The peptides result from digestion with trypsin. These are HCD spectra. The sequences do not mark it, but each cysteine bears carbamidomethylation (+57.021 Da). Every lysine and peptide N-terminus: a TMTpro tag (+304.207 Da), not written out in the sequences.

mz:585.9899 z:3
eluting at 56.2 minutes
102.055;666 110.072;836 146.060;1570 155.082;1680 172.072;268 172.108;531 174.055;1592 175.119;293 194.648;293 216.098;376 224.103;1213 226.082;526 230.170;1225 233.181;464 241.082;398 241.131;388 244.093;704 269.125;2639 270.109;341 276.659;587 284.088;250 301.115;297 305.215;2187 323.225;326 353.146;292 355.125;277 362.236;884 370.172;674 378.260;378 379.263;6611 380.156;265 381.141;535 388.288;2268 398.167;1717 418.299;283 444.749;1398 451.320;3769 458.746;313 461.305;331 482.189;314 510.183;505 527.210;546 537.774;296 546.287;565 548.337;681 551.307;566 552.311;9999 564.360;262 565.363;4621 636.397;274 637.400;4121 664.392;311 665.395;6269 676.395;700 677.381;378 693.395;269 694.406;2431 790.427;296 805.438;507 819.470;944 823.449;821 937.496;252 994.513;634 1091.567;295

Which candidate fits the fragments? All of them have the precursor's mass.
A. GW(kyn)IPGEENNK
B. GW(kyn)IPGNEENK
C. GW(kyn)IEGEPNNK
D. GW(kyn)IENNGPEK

B, which is GW(kyn)IPGNEENK. b and y ions with a match: 10 for A, 12 for B, 7 for C and 6 for D.

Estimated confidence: 0.90
Marked peaks: 451.32: y1, 565.36: y2, 694.41: y3, 823.45: y4, 937.50: y5, 994.51: y6, 1091.57: y7, 546.29: y7^2, 362.24: b1, 552.31: b2, 665.40: b3, 819.47: b5, 548.34: y2-NH3, 676.40: y3-H2O, 677.38: y3-NH3, 805.44: y4-H2O, 537.77: y7-NH3^2, 637.40: a3, 155.08: int(PG), 172.07: int(GN), 216.10: int(NE-CO), 226.08: int(NE-H2O), 244.09: int(NE), 269.13: int(PGN), 301.12: int(GNE), 398.17: int(PGNE), 527.21: int(PGNEE), 102.06: imm. E, 305.22: intact tag